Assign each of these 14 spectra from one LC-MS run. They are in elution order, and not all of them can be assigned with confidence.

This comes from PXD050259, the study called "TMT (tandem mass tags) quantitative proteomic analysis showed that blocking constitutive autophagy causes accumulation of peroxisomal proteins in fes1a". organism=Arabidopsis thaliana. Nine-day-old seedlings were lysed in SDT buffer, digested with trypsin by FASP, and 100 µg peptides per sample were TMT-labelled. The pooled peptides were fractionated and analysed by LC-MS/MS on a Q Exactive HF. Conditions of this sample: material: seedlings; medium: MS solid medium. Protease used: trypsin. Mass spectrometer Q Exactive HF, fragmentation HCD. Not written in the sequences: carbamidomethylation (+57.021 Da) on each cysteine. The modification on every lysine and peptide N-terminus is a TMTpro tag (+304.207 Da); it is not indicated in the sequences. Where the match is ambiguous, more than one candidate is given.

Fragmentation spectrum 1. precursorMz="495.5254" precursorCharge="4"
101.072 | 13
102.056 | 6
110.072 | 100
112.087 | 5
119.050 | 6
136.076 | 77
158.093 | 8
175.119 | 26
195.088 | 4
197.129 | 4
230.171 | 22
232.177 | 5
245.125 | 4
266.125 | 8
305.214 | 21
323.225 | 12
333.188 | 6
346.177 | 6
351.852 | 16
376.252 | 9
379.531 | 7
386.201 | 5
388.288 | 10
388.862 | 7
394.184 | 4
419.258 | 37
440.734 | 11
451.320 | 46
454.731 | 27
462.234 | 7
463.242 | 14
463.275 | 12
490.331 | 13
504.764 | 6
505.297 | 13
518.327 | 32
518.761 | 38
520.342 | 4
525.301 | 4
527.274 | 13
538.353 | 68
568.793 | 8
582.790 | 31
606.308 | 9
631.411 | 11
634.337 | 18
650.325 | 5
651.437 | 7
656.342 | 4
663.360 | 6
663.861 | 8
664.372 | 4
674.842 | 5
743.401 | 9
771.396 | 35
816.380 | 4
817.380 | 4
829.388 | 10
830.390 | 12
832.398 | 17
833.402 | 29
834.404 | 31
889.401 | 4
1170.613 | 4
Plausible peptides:
  AEEHHQQYLSK as its M+1 isotope | 99%
Peak labels:
451.320: y1
538.353: y2
651.437: y3
376.252: b1
505.297: b2
634.337: b3
771.396: b4
386.201: b4²⁺
454.731: b5²⁺
518.761: b6²⁺
346.177: b6³⁺
582.790: b7²⁺
388.862: b7³⁺
520.342: y2-H2O
663.861: y8-H2O²⁺
743.401: a4
266.125: int. HQ
394.184: int. HQQ
101.072: Imm-Q
102.056: Imm-E
110.072: Imm-H
136.076: Imm-Y
305.214: intact tag

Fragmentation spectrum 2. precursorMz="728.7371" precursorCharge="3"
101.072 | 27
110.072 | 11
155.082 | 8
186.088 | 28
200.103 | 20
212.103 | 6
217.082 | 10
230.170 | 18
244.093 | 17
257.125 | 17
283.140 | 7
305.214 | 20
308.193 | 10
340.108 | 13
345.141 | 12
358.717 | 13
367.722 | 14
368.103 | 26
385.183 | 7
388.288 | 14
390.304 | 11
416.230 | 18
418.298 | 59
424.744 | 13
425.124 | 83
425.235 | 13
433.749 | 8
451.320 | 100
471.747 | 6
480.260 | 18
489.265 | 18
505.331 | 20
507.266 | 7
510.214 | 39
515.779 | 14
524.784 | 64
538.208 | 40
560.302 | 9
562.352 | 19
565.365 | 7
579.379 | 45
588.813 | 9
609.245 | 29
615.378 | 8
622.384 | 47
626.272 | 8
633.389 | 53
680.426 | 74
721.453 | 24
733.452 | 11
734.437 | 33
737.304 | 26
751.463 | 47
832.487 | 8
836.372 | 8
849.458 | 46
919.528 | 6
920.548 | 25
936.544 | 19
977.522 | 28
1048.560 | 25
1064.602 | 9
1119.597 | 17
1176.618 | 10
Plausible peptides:
  ISQTDQAAGAGQATQK as its M+1 isotope | 99%
Peak labels:
451.320: y1
579.379: y2
680.426: y3
751.463: y4
936.544: y6
1064.602: y8
418.298: b1
505.331: b2
633.389: b3
734.437: b4
849.458: b5
977.522: b6
1048.560: b7
1119.597: b8
1176.618: b9
562.352: y2-NH3
733.452: y4-H2O
367.722: y4-NH3²⁺
615.378: b3-H2O
390.304: a1
186.088: int. GQ
200.103: int. QA
217.082: int. TD
244.093: int. DQ
257.125: int. AGQ
345.141: int. QTD
101.072: Imm-Q
305.214: intact tag

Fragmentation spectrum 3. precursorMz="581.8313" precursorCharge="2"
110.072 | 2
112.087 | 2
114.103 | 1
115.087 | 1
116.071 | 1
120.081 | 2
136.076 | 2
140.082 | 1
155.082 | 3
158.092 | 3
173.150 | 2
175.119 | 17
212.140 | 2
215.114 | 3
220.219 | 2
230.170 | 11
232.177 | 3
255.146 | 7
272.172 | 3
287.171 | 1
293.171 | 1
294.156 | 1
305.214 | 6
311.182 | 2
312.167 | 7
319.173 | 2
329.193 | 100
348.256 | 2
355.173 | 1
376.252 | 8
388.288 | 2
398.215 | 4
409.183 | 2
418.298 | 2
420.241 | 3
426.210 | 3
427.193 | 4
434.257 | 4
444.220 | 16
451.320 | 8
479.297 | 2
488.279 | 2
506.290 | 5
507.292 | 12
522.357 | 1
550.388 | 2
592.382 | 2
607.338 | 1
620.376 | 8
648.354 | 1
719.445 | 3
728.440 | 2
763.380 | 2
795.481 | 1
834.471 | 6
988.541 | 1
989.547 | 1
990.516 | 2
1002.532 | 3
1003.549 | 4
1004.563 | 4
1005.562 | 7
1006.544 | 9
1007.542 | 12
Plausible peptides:
  AMIVN(deam)GPR | 99%
Peak labels:
175.119: y1
272.172: y2
329.193: y3
444.220: y4
376.252: b1
507.292: b2
620.376: b3
719.445: b4
834.471: b5
988.541: b7
158.092: y1-NH3
255.146: y2-NH3
311.182: y3-H2O
312.167: y3-NH3
426.210: y4-H2O
427.193: y4-NH3
348.256: a1
479.297: a2
592.382: a3
155.082: int. GP
112.087: Imm-R-NH3
305.214: intact tag
989.547: b7 iso1

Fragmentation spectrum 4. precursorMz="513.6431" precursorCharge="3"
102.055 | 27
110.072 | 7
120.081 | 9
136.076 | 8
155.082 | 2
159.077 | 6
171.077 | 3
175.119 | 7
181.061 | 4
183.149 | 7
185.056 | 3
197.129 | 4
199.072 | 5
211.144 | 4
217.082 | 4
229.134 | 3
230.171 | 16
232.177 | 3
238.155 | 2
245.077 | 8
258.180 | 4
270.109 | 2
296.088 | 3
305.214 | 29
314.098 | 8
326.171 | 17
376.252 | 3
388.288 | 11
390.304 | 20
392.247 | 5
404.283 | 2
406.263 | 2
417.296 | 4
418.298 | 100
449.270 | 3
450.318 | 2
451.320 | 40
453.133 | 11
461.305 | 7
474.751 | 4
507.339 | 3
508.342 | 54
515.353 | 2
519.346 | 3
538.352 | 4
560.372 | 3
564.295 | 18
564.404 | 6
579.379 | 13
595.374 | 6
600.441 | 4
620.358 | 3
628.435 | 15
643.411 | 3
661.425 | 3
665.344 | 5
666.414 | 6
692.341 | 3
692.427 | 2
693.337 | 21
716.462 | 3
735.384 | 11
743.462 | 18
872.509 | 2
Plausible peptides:
  IPLDESAGK as its M+1 isotope | 99%
Peak labels:
451.320: y1
508.342: y2
579.379: y3
666.414: y4
418.298: b1
515.353: b2
628.435: b3
743.462: b4
872.509: b5
390.304: a1
600.441: a3
159.077: int. SA
183.149: int. PL-CO
199.072: int. ES-H2O
211.144: int. PL
217.082: int. ES
245.077: int. DE
326.171: int. PLD
102.055: Imm-E
305.214: intact tag

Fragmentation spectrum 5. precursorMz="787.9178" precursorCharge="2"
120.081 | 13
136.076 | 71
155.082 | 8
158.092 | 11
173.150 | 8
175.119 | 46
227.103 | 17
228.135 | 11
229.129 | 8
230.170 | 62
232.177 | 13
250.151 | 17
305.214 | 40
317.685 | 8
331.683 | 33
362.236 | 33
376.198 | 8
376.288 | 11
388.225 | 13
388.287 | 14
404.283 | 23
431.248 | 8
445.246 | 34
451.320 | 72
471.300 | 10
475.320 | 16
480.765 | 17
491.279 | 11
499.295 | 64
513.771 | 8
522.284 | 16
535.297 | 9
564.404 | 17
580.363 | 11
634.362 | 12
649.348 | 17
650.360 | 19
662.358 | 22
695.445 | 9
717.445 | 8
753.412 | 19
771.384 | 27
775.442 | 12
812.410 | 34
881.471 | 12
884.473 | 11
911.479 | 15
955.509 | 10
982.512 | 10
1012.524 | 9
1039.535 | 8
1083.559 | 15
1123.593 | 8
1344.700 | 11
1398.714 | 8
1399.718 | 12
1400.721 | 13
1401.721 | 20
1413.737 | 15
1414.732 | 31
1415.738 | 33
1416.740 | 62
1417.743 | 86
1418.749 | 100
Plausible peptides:
  GETGYVQAAFAR as its M+1 isotope | 99%
Peak labels:
175.119: y1
535.297: y5
982.512: y9
1083.559: y10
362.236: b1
491.279: b2
649.348: b4
812.410: b5
911.479: b6
1039.535: b7
1399.718: b11
158.092: y1-NH3
229.129: y2-NH3
376.198: y3-NH3
120.081: Imm-F
136.076: Imm-Y
305.214: intact tag
1400.721: b11 iso1
1401.721: b11 iso2

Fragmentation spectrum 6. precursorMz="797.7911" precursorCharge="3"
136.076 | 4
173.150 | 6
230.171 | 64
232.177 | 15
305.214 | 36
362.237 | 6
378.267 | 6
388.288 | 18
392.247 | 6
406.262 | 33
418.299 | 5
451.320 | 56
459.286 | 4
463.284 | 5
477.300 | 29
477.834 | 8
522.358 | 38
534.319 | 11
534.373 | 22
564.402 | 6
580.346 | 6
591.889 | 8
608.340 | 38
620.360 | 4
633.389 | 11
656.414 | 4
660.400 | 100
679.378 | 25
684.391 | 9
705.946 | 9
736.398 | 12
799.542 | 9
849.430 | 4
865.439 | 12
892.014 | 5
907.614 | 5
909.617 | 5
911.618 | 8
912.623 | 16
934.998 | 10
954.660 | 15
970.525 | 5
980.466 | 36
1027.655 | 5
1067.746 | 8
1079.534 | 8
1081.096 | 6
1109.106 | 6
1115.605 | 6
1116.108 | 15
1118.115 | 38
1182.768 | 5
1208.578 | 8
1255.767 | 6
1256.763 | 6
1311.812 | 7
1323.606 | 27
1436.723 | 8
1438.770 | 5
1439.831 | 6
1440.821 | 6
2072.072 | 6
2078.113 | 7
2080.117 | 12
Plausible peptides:
  TAMAGEDVEDIKAK as its M+1 isotope | 99%
Peak labels:
451.320: y1
522.358: y2
954.660: y3
477.834: y3²⁺
1067.746: y4
534.373: y4²⁺
1182.768: y5
591.889: y5²⁺
1311.812: y6
656.414: y6²⁺
705.946: y7²⁺
892.014: y11²⁺
406.262: b1
477.300: b2
608.340: b3
679.378: b4
736.398: b5
865.439: b6
980.466: b7
1079.534: b8
1208.578: b9
1323.606: b10
934.998: b12²⁺
970.525: b13²⁺
459.286: b2-H2O
378.267: a1
580.346: a3
305.214: intact tag

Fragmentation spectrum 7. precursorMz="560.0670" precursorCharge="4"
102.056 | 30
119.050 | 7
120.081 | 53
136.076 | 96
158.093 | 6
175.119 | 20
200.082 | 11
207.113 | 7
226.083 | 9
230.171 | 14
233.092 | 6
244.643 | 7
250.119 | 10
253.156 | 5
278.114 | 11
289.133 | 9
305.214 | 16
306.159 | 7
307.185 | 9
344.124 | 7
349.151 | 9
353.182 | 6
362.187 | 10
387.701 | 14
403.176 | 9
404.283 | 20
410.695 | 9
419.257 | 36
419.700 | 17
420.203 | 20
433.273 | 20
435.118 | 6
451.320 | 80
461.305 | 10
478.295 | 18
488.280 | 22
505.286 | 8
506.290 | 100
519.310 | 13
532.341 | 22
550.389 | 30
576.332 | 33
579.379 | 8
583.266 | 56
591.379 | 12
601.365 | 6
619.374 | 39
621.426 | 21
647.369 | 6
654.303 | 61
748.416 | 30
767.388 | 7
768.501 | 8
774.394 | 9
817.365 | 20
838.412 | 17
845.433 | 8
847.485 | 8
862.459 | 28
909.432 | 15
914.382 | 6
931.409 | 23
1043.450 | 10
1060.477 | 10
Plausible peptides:
  QVLSDLQENPSAAQK as its M+1 isotope | 55%
Peak labels:
451.320: y1
579.379: y2
433.273: b1
532.341: b2
847.485: b5
102.056: Imm-E
305.214: intact tag

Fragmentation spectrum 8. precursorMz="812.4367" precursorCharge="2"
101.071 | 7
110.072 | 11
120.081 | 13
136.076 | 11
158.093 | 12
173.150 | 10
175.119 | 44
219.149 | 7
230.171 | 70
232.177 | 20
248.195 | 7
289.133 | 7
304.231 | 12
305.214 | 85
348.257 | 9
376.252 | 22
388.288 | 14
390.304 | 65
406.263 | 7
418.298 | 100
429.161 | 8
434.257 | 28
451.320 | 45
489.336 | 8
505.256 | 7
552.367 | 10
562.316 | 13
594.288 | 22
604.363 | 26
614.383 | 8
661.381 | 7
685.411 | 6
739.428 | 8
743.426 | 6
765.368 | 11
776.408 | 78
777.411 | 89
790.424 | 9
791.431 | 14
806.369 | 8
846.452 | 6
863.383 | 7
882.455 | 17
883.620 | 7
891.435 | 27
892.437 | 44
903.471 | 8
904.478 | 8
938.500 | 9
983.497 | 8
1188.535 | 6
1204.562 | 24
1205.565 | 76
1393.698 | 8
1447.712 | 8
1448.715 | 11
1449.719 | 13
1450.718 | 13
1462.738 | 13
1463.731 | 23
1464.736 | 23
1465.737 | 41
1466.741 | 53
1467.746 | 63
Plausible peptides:
  LPTDDGLTAQMR as its M+2 isotope | 99%
Peak labels:
175.119: y1
505.256: y4
776.408: y7
891.435: y8
1204.562: y11
418.298: b1
846.452: b5
903.471: b6
158.093: y1-NH3
289.133: y2-NH3
390.304: a1
429.161: int. PTDD
101.071: Imm-Q
305.214: intact tag
777.411: y7 iso1
892.437: y8 iso1
904.478: b6 iso1
1205.565: y11 iso1

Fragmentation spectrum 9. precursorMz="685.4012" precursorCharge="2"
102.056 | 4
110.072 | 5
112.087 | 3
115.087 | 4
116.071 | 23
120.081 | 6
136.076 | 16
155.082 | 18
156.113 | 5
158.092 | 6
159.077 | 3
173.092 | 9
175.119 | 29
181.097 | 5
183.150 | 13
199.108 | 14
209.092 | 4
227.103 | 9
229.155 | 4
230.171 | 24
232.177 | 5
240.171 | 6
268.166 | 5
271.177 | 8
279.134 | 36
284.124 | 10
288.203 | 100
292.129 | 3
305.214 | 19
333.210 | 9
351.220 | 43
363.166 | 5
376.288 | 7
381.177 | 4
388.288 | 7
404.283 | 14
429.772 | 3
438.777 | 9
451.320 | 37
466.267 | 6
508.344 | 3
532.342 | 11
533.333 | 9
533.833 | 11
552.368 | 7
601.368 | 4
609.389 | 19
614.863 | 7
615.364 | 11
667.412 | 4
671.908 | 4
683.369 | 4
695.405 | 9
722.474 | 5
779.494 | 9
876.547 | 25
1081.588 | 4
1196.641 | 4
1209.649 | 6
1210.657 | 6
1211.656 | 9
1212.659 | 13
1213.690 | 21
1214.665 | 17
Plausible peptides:
  LNYSGIELR as its M+1 isotope | 45%
  VQYISADLR as its M+1 isotope | 15%
More than one peptide fits the precursor and some of the fragments.
Peak labels, taking the likeliest candidate:
175.119: y1
288.203: y2
532.342: b2
695.405: b3
1081.588: b7
158.092: y1-NH3
271.177: y2-NH3
667.412: a3
102.056: Imm-E
112.087: Imm-R-NH3
136.076: Imm-Y
305.214: intact tag

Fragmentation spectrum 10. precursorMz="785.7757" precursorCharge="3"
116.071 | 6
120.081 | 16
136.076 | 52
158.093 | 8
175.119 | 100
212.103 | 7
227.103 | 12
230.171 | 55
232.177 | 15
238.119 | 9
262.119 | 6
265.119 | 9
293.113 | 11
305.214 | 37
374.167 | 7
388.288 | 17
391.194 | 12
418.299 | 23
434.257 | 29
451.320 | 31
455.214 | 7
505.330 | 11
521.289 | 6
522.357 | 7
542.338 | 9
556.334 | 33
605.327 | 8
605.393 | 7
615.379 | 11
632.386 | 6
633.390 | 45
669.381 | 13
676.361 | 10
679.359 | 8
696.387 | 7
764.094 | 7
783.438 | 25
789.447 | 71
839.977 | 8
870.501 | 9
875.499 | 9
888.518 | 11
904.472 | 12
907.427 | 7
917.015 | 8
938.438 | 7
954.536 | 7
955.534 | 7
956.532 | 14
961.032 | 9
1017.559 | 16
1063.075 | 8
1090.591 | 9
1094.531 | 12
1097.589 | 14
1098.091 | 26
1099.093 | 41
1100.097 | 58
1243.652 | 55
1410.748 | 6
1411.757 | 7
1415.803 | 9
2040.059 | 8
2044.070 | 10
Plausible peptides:
  ESGTKPEIDLATITDR as its M+1 isotope | 99%
Peak labels:
175.119: y1
391.194: y3
605.327: y5
676.361: y6
789.447: y7
904.472: y8
1017.559: y9
1243.652: y11
961.032: y15²⁺
434.257: b1
521.289: b2
679.359: b4
556.334: b5²⁺
669.381: b7²⁺
783.438: b9²⁺
839.977: b10²⁺
875.499: b11²⁺
158.093: y1-NH3
374.167: y3-NH3
917.015: b12-H2O²⁺
227.103: int. PE
455.214: int. PEID
305.214: intact tag

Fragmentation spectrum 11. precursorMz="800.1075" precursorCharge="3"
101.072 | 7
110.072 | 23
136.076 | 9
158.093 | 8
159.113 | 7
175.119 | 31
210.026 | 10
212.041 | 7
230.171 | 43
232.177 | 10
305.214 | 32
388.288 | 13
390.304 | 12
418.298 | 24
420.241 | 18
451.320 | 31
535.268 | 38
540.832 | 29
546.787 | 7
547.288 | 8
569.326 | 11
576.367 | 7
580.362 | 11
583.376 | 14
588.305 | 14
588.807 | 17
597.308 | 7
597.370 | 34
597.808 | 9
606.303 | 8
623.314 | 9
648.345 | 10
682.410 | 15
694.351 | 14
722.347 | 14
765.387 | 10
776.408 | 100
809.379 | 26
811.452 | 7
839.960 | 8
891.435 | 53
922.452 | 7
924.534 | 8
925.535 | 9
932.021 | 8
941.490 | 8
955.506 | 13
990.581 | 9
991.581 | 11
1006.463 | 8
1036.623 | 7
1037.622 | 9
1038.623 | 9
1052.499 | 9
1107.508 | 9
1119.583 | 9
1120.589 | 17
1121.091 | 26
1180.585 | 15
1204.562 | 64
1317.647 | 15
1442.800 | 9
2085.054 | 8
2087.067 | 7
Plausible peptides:
  DDLKLPTDDGLTAQMR as its M+1 isotope | 99%
Peak labels:
175.119: y1
606.303: y5
776.408: y7
891.435: y8
1006.463: y9
1107.508: y10
1204.562: y11
1317.647: y12
932.021: y14²⁺
420.241: b1
535.268: b2
540.832: b4²⁺
597.370: b5²⁺
811.452: b9²⁺
839.960: b10²⁺
158.093: y1-NH3
101.072: Imm-Q
305.214: intact tag

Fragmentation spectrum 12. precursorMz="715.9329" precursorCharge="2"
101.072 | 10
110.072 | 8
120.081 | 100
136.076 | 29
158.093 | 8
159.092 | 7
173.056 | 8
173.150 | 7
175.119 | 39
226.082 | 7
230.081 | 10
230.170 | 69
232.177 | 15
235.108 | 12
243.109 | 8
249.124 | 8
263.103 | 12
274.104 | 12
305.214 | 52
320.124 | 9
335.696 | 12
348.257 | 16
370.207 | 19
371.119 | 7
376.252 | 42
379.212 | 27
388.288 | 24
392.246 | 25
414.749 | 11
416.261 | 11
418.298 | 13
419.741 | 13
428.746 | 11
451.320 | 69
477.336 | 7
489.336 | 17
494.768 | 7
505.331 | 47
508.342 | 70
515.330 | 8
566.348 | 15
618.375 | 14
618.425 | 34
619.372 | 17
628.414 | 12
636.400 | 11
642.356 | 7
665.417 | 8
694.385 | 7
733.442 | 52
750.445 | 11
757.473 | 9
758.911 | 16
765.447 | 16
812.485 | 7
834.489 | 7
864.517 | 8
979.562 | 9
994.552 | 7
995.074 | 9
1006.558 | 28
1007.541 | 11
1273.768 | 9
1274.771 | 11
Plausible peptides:
  ALEFVDK as its M+1 isotope | 99%
Peak labels:
451.320: y1
566.348: y2
665.417: y3
812.485: y4
376.252: b1
489.336: b2
618.375: b3
765.447: b4
864.517: b5
348.257: a1
120.081: Imm-F
305.214: intact tag

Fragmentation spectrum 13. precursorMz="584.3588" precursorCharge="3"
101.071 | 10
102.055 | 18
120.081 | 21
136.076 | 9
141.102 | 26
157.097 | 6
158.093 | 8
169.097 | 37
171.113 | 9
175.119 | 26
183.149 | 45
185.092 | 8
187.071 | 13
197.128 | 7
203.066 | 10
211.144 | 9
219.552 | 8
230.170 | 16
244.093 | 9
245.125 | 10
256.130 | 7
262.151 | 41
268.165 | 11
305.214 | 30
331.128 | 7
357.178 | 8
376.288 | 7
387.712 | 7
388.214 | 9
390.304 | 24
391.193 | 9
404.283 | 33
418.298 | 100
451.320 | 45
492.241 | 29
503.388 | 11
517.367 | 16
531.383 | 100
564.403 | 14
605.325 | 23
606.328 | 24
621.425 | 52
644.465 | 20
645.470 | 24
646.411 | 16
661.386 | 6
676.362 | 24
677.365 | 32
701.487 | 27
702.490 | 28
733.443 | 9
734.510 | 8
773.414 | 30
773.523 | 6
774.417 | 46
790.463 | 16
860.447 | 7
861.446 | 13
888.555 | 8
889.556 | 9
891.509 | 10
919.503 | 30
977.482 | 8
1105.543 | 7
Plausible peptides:
  VLESGEPIGLK as its M+1 isotope | 99%
Peak labels:
451.320: y1
564.403: y2
621.425: y3
734.510: y4
404.283: b1
517.367: b2
646.411: b3
733.443: b4
790.463: b5
919.503: b6
376.288: a1
891.509: a6
102.055: Imm-E
305.214: intact tag

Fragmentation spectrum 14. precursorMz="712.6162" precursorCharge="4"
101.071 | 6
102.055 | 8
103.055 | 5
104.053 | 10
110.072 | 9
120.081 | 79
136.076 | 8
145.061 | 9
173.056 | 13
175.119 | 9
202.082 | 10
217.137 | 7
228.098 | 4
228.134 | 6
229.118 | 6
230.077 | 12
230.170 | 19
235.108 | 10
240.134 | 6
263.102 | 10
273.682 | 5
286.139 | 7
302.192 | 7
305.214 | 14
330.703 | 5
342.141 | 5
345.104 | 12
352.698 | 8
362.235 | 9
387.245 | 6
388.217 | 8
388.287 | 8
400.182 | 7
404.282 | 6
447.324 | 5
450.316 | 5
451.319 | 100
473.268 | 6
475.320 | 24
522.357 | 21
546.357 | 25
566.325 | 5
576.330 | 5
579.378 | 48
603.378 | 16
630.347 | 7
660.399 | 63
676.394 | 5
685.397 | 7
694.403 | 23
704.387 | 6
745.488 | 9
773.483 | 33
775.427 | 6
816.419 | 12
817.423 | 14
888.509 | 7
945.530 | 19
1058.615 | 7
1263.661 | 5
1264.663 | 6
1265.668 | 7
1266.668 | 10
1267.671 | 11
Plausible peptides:
  GLAGGLN(deam)GLNSSAMIDGGDFDGAK as its M+1 isotope | 90%
Peak labels:
451.319: y1
522.357: y2
579.378: y3
694.403: y4
362.235: b1
475.320: b2
546.357: b3
603.378: b4
660.399: b5
773.483: b6
888.509: b7
945.530: b8
1058.615: b9
676.394: y4-H2O
447.324: a2
745.488: a6
145.061: int. N(deam)G-CO
173.056: int. N(deam)G
202.082: int. NS
228.134: int. LN
229.118: int. LN(deam)
230.077: int. DGG
235.108: int. DF-CO
263.102: int. DF
286.139: int. GLN(deam)
345.104: int. DGGD
400.182: int. N(deam)GLN
104.053: Imm-M
120.081: Imm-F
305.214: intact tag